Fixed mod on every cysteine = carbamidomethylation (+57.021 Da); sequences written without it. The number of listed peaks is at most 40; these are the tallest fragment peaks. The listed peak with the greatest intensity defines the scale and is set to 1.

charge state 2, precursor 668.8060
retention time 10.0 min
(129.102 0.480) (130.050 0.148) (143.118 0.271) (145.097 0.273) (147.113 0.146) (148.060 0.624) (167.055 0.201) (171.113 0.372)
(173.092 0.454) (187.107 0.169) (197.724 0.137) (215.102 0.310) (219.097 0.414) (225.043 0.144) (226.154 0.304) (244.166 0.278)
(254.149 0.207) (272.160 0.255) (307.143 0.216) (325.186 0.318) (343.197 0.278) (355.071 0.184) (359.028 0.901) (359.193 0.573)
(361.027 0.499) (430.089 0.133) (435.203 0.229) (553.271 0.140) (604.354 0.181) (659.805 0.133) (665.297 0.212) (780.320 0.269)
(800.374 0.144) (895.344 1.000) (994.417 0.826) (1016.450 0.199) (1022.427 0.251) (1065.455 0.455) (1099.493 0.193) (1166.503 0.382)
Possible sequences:
1. VATAVDDTEGACK [0.99]
Formula: C53H89N15O23S | Monoisotopic mass: 1335.5976 Da | Explained intensity: 58% | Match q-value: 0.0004 | Species: Stylophora pistillata | Measured neutral mass: 1335.597 Da | Termini: one end was not made by the enzyme | Order taken from the database: V1-A2, T8-E9, G10-A11
Fragment annotation: y1-H2O at 129.102, a2 at 143.118, internal AT-CO at 145.097, y1 at 147.113, b2 at 171.113, internal AT at 173.092, internal VD-CO at 187.107, internal VD at 215.102, a3 at 244.166, b3-H2O at 254.149, b3 at 272.160, y2 at 307.143, b4-H2O at 325.186, b4 at 343.197, y4 at 435.203, parent-H2O(2+) at 659.805, y6 at 665.297, y7 at 780.320, y8 at 895.344, y9 at 994.417, y10 at 1065.455, y11 at 1166.503

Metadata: The protease here was trypsin. Fragmentation used: HCD.